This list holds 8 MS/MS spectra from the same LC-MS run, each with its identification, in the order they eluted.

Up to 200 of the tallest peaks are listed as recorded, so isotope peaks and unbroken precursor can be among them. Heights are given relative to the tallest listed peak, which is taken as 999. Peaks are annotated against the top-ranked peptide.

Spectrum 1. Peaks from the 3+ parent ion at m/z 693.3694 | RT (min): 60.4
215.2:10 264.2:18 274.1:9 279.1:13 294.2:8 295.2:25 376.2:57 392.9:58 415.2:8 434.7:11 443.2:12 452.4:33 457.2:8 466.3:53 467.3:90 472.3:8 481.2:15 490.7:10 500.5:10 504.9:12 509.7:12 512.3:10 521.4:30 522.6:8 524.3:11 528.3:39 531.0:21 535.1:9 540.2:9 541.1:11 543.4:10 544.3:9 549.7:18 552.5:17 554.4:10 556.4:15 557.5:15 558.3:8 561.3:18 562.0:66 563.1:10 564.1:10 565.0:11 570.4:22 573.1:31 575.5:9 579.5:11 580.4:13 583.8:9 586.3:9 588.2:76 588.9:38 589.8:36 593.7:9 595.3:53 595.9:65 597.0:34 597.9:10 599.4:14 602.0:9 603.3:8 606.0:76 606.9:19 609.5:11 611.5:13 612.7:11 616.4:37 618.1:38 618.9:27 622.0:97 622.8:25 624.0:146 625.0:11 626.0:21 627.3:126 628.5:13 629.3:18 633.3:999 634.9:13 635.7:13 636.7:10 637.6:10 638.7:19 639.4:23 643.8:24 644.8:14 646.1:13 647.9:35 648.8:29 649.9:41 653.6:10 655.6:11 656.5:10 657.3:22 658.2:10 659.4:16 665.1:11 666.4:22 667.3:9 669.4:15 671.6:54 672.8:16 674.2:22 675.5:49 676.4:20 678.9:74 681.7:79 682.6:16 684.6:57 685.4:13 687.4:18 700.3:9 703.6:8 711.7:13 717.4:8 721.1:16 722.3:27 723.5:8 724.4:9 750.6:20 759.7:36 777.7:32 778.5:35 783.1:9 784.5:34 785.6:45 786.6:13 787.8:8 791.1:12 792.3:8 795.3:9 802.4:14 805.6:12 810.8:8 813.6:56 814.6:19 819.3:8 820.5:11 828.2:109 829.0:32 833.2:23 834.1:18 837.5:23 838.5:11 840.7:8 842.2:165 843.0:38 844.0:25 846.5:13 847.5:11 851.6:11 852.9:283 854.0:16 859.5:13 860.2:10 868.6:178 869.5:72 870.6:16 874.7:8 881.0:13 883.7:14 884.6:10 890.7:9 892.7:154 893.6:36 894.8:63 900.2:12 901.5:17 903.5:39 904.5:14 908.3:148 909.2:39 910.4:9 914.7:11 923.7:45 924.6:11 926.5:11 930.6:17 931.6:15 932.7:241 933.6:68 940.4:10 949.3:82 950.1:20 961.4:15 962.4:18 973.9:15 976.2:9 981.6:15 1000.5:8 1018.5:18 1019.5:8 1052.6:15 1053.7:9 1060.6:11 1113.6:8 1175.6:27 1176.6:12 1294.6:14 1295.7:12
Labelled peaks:
- 295.2: y(2)
- 466.3: b(8)++
- 622.0: y(15)+++
- 633.3: b(16)+++
- 647.9: y(10)++
- 759.7: b(13)++
- 828.2: b(14)++
- 868.6: y(14)++
- 892.7: b(15)++
- 903.5: y(7)
- 904.5: y(7) 13C
- 932.7: y(15)++
- 949.3: b(16)++
- 1175.6: b(10)
- 1176.6: b(10) 13C
Likeliest peptide: TIKGRLDFEDTKLHEIY
Conf.: confident
Other candidates: none found

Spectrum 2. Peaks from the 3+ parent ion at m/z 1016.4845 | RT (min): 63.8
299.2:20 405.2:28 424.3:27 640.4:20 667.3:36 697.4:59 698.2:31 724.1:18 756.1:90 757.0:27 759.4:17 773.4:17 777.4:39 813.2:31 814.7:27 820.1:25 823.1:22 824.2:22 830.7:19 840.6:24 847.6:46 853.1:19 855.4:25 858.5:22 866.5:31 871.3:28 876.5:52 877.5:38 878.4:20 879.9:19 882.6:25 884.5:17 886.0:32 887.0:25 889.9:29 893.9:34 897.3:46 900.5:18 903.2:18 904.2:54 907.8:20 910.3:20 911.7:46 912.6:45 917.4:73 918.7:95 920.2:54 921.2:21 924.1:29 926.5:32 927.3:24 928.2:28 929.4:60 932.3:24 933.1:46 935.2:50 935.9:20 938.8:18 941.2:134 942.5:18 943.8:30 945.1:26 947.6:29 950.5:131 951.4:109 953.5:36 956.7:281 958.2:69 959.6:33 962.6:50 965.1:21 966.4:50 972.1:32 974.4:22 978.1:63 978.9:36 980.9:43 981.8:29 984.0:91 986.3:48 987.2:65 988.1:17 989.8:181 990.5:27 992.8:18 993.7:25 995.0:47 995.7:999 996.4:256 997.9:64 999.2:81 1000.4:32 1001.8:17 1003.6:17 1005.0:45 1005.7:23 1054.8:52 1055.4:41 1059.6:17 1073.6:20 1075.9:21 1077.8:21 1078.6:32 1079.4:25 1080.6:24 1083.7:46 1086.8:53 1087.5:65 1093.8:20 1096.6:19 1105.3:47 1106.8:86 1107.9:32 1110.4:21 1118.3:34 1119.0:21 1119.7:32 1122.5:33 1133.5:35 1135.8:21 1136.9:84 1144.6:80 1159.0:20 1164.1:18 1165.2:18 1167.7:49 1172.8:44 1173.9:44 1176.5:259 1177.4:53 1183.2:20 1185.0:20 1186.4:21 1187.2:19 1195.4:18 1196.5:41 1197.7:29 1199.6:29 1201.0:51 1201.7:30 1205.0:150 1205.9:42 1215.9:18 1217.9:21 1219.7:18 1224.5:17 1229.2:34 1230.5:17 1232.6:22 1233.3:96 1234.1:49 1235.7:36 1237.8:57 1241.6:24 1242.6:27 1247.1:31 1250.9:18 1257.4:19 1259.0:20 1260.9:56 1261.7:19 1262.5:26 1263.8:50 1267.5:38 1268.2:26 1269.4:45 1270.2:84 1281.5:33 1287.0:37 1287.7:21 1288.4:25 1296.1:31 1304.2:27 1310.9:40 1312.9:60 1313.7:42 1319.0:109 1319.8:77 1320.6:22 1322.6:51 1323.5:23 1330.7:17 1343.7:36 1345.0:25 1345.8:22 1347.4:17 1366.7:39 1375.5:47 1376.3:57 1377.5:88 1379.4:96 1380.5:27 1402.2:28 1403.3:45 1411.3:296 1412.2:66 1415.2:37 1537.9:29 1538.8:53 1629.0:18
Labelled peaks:
- 299.2: b(3)
- 424.3: y(3)
- 640.4: b(6)
- 697.4: y(5)
- 698.2: y(5) 13C
- 756.1: y(13)++
- 777.4: b(7)
- 876.5: b(8)
- 941.2: y(24)+++
- 1087.5: y(9)
- 1176.5: b(21)++
- 1241.6: y(11)
- 1319.0: y(22)++
- 1537.9: b(13)
Likeliest peptide: VQALVEHVKEEC(+57.02)DRLGPGM(+15.99)ADIC(+57.02)KNY
Conf.: confident
Other candidates: none found

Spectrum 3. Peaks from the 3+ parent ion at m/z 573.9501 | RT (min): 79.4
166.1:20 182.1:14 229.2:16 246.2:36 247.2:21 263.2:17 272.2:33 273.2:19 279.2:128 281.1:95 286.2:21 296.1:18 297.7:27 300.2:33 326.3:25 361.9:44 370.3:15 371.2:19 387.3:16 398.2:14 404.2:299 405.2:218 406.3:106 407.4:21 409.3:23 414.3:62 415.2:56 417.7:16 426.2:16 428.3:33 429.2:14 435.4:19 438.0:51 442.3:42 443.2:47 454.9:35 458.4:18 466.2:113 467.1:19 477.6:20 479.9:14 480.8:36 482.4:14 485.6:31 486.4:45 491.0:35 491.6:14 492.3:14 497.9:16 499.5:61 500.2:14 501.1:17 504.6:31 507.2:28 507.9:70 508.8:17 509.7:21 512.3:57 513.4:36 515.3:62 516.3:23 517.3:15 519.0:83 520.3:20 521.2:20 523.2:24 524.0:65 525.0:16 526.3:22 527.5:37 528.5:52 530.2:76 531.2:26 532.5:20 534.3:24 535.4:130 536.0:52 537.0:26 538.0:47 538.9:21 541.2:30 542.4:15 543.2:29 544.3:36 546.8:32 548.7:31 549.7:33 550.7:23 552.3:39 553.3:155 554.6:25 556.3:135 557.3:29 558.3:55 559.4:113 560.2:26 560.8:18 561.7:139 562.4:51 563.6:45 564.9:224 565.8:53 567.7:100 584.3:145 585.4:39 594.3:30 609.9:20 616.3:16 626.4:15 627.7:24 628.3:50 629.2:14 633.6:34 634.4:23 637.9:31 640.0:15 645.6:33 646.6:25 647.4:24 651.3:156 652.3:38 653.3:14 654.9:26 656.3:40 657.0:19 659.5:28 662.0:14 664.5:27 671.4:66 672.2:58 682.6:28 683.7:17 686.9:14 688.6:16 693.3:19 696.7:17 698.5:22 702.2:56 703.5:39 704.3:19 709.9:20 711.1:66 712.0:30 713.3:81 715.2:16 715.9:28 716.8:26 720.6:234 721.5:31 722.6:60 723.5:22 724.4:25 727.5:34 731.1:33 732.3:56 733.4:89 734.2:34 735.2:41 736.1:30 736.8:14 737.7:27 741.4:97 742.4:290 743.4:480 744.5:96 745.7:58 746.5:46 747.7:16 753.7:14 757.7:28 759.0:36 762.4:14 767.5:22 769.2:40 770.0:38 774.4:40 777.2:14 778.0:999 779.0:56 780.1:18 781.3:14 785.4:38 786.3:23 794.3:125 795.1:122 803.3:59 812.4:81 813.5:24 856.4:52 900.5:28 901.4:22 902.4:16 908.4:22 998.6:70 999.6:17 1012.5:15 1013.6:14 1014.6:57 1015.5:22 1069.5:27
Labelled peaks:
- 281.1: y(2)
- 300.2: b(2)
- 409.3: y(3)
- 428.3: b(3)
- 466.2: y(4)
- 467.1: y(4) 13C
- 535.4: b(10)++
- 556.3: a(5)
- 584.3: b(5)
- 585.4: b(5) 13C
- 594.3: y(5)
- 651.3: y(6)
- 652.3: y(6) 13C
- 713.3: b(6)
- 720.6: b(14)++
- 778.0: b(15)++
- 794.3: b(7)-H2O
- 812.4: b(7)
- 813.5: b(7) 13C
- 908.4: y(9)
- 998.6: b(9)
- 999.6: b(9) 13C
- 1069.5: b(10)
Likeliest peptide: LWQGVEVGEAGQGKDF
Conf.: confident
Other candidates: none found

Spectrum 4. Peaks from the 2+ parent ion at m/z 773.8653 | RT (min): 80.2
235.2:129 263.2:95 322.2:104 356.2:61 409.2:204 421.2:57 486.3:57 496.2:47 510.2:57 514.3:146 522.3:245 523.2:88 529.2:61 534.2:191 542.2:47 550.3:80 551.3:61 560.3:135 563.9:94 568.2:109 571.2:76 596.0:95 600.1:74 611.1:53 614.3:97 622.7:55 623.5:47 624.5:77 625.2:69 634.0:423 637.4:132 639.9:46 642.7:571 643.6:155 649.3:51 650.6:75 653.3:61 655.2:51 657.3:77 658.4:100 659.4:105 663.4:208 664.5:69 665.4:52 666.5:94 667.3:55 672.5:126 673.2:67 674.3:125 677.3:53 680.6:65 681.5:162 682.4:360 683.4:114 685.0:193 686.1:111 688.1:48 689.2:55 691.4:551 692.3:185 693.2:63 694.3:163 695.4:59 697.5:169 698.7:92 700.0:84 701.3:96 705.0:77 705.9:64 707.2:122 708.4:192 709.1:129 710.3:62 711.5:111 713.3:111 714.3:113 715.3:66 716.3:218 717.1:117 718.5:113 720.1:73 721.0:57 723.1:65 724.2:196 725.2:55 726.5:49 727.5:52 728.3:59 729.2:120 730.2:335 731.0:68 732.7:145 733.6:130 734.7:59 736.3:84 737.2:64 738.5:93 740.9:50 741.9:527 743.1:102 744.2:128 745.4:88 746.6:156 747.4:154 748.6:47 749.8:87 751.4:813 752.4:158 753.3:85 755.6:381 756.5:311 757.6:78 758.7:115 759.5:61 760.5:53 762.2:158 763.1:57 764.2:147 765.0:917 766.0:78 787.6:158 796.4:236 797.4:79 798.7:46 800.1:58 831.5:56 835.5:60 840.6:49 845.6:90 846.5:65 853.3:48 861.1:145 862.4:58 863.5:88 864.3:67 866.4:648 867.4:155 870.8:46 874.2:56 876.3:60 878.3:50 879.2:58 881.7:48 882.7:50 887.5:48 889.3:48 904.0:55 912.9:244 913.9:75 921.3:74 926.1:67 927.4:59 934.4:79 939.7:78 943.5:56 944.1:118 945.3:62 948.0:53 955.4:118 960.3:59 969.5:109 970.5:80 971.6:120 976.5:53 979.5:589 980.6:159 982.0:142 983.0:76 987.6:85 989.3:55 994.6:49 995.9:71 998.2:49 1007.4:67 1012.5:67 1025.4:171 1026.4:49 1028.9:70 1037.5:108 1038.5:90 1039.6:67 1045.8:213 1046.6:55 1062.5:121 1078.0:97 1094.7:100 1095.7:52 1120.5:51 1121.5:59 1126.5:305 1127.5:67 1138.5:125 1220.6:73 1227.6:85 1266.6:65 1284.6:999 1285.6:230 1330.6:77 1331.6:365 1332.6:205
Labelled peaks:
- 235.2: a(2)
- 263.2: b(2)
- 322.2: y(2)
- 409.2: y(3)
- 421.2: b(4)
- 522.3: y(4)
- 523.2: y(4) 13C
- 550.3: b(5)-H2O
- 563.9: y(10)++
- 568.2: b(5)
- 614.3: y(11)++
- 637.4: y(5)
- 642.7: y(12)++
- 663.4: b(6)-H2O
- 664.5: b(6)-H2O 13C
- 677.3: y(6)-NH3
- 681.5: b(6)
- 691.4: b(13)++
- 694.3: y(6)
- 695.4: y(6) 13C
- 751.4: y(7)
- 752.4: y(7) 13C
- 765.0: p-H2O++
- 796.4: b(7)
- 797.4: b(7) 13C
- 853.3: b(8)
- 866.4: y(8)
- 867.4: y(8) 13C
- 979.5: y(9)
- 980.6: y(9) 13C
- 1007.4: b(10)-H2O
- 1025.4: b(10)
- 1026.4: b(10) 13C
- 1120.5: b(11)-H2O
- 1126.5: y(10)
- 1127.5: y(10) 13C
- 1138.5: b(11)
- 1227.6: y(11)
- 1266.6: y(12)-H2O
- 1284.6: y(12)
- 1285.6: y(12) 13C
Likeliest peptide: YVGTM(+15.99)LDGGDLSRF
Conf.: confident
Other candidates: none found

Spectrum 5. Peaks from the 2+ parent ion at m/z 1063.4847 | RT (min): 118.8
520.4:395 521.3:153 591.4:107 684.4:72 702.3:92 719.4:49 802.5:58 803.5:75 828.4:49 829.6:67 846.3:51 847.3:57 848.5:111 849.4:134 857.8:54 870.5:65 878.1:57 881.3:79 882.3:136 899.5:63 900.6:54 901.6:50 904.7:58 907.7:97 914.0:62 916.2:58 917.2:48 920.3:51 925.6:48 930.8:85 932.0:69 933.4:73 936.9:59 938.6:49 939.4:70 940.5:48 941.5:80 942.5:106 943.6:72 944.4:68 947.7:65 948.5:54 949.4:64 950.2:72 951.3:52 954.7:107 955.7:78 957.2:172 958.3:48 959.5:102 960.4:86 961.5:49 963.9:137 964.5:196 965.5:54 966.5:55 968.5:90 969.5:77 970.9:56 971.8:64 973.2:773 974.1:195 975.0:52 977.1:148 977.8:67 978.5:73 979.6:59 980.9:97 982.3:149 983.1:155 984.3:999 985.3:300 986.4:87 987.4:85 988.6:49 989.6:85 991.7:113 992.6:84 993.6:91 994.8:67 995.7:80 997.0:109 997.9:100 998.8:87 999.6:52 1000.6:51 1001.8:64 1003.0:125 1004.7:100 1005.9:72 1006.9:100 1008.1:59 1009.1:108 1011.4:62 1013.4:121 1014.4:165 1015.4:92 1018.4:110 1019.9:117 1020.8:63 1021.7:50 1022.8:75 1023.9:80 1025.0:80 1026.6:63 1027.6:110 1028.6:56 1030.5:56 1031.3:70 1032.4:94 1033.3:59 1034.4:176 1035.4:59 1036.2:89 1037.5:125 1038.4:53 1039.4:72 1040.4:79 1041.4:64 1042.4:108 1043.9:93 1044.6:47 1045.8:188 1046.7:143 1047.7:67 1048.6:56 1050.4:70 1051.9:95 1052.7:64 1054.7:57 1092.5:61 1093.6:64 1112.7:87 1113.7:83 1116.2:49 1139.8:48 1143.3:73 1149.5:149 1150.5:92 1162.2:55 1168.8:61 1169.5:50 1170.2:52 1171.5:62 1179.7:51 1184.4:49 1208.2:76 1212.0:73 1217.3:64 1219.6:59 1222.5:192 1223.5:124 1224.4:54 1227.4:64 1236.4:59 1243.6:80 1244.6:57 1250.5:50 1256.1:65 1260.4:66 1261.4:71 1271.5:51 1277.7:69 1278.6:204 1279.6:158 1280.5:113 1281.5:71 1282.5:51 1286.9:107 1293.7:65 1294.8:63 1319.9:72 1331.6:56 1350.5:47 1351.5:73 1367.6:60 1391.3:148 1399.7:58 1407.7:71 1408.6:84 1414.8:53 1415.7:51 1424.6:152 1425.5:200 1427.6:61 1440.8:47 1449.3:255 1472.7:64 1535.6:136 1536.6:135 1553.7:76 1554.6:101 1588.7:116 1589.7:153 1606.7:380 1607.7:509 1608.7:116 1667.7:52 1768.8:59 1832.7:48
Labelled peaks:
- 520.4: y(4)
- 521.3: y(4) 13C
- 591.4: y(5)
- 684.4: b(7)-H2O
- 702.3: b(7)
- 719.4: y(6)
- 828.4: b(9)-H2O
- 846.3: b(9)
- 848.5: y(7)
- 959.5: b(10)-H2O or y(8)-H2O
- 1034.4: y(9)
- 1035.4: y(9) 13C
- 1092.5: b(11)
- 1149.5: y(10) or b(12)
- 1278.6: b(13)
- 1279.6: b(13) 13C
- 1280.5: y(11)
- 1281.5: y(11) 13C
- 1367.6: y(12)
- 1424.6: y(13)
- 1535.6: b(15)
- 1553.7: y(14)
- 1588.7: b(16)-H2O
- 1589.7: b(16)-NH3
- 1606.7: b(16)
Likeliest peptide: SSLATLEGSMDGEEQAPQLY
Conf.: probable
Other candidates: none found

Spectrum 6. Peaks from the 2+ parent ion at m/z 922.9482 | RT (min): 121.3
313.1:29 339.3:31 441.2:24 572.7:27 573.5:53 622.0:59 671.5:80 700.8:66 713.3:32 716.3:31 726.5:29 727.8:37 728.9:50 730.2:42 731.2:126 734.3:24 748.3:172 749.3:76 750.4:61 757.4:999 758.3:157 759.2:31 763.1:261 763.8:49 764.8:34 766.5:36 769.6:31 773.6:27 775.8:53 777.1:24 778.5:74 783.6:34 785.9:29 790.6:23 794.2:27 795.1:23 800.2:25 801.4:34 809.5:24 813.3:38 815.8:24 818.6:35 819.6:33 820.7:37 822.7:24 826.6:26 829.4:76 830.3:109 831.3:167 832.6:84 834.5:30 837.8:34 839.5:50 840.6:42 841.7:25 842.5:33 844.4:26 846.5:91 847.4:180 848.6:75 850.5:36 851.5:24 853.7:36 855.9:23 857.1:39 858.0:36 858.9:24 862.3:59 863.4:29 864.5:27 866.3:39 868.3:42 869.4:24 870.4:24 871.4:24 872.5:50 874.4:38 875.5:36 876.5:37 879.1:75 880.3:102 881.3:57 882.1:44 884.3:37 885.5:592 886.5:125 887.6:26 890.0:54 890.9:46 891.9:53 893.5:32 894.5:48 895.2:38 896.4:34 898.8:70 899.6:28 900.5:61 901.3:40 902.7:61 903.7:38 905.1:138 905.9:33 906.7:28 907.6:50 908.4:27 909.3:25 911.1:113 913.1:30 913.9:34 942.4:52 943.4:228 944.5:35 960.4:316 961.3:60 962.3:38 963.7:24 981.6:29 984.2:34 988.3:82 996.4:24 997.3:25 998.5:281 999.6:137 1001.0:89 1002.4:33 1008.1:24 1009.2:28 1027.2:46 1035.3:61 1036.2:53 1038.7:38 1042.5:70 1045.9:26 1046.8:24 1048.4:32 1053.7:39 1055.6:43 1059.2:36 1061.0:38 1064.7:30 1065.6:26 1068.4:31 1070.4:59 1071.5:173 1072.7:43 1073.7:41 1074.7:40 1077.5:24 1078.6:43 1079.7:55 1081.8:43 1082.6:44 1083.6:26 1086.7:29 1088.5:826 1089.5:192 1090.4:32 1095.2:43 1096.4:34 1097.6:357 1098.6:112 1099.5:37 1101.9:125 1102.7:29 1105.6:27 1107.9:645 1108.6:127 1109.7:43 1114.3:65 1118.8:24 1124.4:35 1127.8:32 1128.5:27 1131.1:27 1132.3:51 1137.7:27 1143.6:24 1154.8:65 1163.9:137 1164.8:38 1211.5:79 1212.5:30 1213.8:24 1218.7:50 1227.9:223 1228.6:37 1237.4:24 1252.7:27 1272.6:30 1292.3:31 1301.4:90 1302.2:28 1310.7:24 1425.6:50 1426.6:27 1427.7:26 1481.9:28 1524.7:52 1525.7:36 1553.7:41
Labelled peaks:
- 730.2: b(7)-H2O
- 731.2: b(7)-NH3
- 748.3: b(7)
- 749.3: b(7) 13C
- 757.4: y(7)
- 758.3: y(7) 13C
- 829.4: b(8)-H2O
- 830.3: b(8)-NH3
- 847.4: b(8)
- 848.6: b(8) 13C
- 885.5: y(8)
- 886.5: y(8) 13C
- 942.4: b(9)-H2O
- 943.4: b(9)-NH3
- 944.5: b(9)-NH3 13C
- 960.4: b(9)
- 961.3: b(9) 13C
- 998.5: y(9)
- 999.6: y(9) 13C
- 1071.5: b(10)-NH3
- 1072.7: b(10)-NH3 13C
- 1088.5: b(10)
- 1089.5: b(10) 13C
- 1097.6: y(10)
- 1098.6: y(10) 13C
- 1272.6: b(12)
- 1553.7: b(15)
Likeliest peptide: NSNAM(+15.99)DVVLQPSPALSW
Conf.: probable
Other candidates: none found

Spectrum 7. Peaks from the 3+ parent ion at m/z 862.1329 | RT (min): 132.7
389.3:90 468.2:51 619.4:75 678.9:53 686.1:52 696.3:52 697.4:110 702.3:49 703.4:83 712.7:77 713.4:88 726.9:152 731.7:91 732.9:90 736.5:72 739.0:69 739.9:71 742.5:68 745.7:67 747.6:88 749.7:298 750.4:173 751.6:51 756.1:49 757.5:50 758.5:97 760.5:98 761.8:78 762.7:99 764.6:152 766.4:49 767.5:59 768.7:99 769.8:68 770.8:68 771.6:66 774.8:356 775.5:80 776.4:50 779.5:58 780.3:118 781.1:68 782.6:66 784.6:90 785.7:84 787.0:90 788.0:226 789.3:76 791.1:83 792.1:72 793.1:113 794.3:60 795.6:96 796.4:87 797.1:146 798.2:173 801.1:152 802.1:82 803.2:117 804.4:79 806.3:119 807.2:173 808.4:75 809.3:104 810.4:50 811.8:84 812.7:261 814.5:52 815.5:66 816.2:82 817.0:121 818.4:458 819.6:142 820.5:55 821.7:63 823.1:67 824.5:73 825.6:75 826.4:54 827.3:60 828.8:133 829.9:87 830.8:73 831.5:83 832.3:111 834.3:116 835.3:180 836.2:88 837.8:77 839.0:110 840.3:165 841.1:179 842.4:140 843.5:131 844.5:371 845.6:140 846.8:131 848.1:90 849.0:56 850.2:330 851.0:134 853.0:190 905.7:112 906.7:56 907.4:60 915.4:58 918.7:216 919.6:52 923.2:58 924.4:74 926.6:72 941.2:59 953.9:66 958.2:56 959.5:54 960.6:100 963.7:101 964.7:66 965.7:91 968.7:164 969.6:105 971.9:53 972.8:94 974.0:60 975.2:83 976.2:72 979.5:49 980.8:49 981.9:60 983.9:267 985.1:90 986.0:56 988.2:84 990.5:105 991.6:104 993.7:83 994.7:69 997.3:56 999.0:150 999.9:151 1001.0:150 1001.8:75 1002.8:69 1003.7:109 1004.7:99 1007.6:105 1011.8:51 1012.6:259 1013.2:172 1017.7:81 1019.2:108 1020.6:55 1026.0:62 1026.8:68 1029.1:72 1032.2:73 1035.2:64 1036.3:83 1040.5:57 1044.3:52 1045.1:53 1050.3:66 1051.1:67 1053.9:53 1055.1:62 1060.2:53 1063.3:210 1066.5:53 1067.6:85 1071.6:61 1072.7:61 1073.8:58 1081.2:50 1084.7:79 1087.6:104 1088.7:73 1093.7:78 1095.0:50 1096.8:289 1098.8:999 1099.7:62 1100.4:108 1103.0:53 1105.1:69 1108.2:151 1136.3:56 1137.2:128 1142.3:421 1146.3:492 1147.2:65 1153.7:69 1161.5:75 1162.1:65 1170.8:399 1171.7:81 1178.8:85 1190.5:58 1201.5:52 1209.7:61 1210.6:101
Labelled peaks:
- 389.3: y(4)
- 791.1: b(14)++
- 795.6: y(15)++
- 818.4: b(23)+++
- 905.7: y(9)
- 906.7: y(9) 13C
- 918.7: b(16)++
- 1012.6: b(18)++
- 1063.3: b(19)++
- 1098.8: b(20)++
- 1142.3: b(21)++
- 1170.8: b(22)++
- 1209.7: b(11)
Likeliest peptide: SRSLPEVPETIELEVRTSTASGLL
Conf.: confident
Other candidates: none found

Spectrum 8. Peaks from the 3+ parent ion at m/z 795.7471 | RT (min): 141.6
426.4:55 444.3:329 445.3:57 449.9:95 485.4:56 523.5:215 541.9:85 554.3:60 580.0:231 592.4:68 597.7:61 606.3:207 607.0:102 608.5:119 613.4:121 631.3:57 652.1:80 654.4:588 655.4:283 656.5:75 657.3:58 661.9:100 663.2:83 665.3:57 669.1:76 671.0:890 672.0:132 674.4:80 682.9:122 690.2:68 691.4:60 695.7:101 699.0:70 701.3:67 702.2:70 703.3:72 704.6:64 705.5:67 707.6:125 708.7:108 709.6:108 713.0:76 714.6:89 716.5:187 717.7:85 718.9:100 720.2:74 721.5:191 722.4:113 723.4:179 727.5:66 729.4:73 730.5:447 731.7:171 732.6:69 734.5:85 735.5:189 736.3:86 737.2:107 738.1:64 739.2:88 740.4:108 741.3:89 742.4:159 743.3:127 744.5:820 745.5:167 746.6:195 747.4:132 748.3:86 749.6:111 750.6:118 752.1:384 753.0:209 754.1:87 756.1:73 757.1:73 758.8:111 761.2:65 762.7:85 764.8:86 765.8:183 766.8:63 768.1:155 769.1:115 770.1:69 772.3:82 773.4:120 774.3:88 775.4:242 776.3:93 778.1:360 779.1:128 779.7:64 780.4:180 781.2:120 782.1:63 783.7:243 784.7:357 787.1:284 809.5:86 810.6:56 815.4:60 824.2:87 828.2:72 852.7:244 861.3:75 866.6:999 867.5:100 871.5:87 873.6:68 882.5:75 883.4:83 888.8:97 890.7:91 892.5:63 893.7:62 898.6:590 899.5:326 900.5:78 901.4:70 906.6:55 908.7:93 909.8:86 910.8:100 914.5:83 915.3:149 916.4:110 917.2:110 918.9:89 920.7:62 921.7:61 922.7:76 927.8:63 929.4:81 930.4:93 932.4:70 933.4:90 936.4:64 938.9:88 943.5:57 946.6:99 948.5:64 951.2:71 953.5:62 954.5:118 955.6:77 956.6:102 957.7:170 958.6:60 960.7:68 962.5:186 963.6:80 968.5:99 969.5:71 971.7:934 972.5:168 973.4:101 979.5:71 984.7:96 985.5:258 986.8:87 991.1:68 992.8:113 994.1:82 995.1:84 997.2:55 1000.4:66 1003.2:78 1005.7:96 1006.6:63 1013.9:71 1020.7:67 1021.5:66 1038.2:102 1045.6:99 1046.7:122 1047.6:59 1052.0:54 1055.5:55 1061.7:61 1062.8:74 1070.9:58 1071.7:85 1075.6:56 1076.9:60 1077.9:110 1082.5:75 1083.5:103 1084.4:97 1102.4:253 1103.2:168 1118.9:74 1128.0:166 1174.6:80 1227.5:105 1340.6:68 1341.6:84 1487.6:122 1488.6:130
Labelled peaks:
- 444.3: y(4)
- 445.3: y(4) 13C
- 541.9: b(9)++
- 606.3: b(10)++
- 654.4: y(6)
- 655.4: y(6) 13C
- 671.0: b(11)++
- 723.4: b(6)-H2O or b(18)+++
- 744.5: b(12)++
- 752.1: b(19)+++
- 765.8: y(13)++
- 866.6: b(14)++
- 898.6: y(8)
- 899.5: y(8) 13C
- 971.7: b(16)++
- 1045.6: y(9)
- 1082.5: b(9)
- 1174.6: y(10)
- 1340.6: b(11)
- 1487.6: b(12)
- 1488.6: b(12) 13C
Likeliest peptide: (-17.03)-QLHLEHNNLEEFPFPLPKSL
Conf.: confident
Other candidates: none found

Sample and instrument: Taxonomy: Homo sapiens. Proteins were proteolysed with chymotrypsin. Fragmentation type: CID. Expect fragment mass errors of up to 0.5 m/z.